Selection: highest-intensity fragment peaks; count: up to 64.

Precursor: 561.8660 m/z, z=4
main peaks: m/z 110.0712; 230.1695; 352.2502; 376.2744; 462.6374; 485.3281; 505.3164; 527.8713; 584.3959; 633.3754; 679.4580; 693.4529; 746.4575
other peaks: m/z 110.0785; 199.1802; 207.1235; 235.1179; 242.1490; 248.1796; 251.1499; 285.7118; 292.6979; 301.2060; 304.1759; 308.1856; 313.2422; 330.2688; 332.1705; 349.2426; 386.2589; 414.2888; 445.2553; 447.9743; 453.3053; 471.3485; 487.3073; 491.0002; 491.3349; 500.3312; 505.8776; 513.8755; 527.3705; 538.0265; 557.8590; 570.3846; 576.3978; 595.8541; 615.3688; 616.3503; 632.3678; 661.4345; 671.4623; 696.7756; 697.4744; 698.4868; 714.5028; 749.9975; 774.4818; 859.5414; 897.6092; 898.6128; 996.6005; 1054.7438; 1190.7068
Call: [+229.1629]-ALAVIK[+229.1629]PPHLLQEK[+229.1629] [very strong]
Theoretical neutral mass: 2243.4338 Da
Precursor mass error: +0.5 ppm
Share of listed intensity explained: 78%
Bonds covered: 13 of 13
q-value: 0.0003
Organism: Gallus gallus
Observed mass: 2243.435 Da
Peak labels:
| m/z | ion |
|---|---|
| 110.0712 | imm H |
| 207.1235 | int. PH-CO |
| 230.1695 | intact tag |
| 235.1179 | int. PH |
| 242.1490 | int. LQ |
| 251.1499 | int. HL |
| 301.2060 | b1 |
| 308.1856 | y3-H2O^2 |
| 332.1705 | int. PPH |
| 376.2744 | y1 |
| 414.2888 | b2 |
| 445.2553 | int. PPHL |
| 462.6374 | b9^3 |
| 471.3485 | int. IK[+229.1629] |
| 485.3281 | b3 |
| 487.3073 | y2-H2O |
| 500.3312 | b10^3 |
| 505.3164 | y2 |
| 527.8713 | b6^2 |
| 538.0265 | b11^3 |
| 576.3978 | b7^2 |
| 584.3959 | b4 |
| 595.8541 | y8^2 |
| 615.3688 | y3-H2O |
| 616.3503 | y3-NH3 |
| 633.3754 | y3 |
| 693.4529 | b9^2 |
| 697.4744 | b5 |
| 746.4575 | y4 |
| 749.9975 | b10^2 |
| 774.4818 | y9^2 |
| 859.5414 | y5 |
| 996.6005 | y6 |
| 1054.7438 | b6 |
| 1190.7068 | y8 |

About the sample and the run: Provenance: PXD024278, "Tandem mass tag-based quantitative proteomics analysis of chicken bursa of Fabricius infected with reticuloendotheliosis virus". The sample was taken from Gallus gallus. Conditions of this sample: strain: specific-pathogen-free chicken; material: bursa of Fabricius; fraction: 5. Protease used: trypsin. The instrument in this experiment was Q Exactive Plus; ions were fragmented by HCD.